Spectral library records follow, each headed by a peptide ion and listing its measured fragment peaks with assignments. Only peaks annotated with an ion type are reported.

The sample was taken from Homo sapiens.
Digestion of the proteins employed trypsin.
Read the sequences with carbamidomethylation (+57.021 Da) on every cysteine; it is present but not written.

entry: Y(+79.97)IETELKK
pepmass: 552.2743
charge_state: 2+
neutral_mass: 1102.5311
masses: [329.129,357.127,388.293,473.226,486.165,517.334,543.265,587.208,601.354,618.381,698.242,729.410,747.424,860.506]
heights: [60,9,7,7,8,4,7,7,8,44,7,31,100,9]
ion: ["a2","b2","y3","internal IETE","b3","y4","precursor-H2O++","b4","y5-NH3","y5","b5-H2O","y6-H2O","y6","y7"]
Confidence: 99%

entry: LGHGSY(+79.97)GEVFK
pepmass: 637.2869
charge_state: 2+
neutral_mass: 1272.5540
masses: [294.181,452.229,543.228,580.744,588.300,628.276,734.266,966.399,1103.454,1273.560]
heights: [3,2,2,17,2,5,2,7,25,100]
ion: ["y2","b5","y9-H2O++","y10++","precursor-H3PO4++","precursor-H2O++","b7-H2O","y8","y9","precursor"]
Confidence: 99%

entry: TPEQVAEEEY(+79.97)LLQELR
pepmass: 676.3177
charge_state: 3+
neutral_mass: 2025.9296
masses: [258.108,373.082,417.251,527.282,527.299,528.278,545.305,555.279,572.279,626.314,658.397,692.310,727.835,755.365,771.470,884.409,1014.491,1238.453]
heights: [30,17,58,31,21,26,38,69,28,26,21,27,20,100,18,23,22,17]
ion: ["internal EQ","internal EY(+79.97)","y3","a5","y4-H2O","y4-NH3","y4","b5","y8++","b6","y5","y10-H2O++","y11-H2O++","b7","y6","b8","y7","b10-H2O"]
Confidence: 99%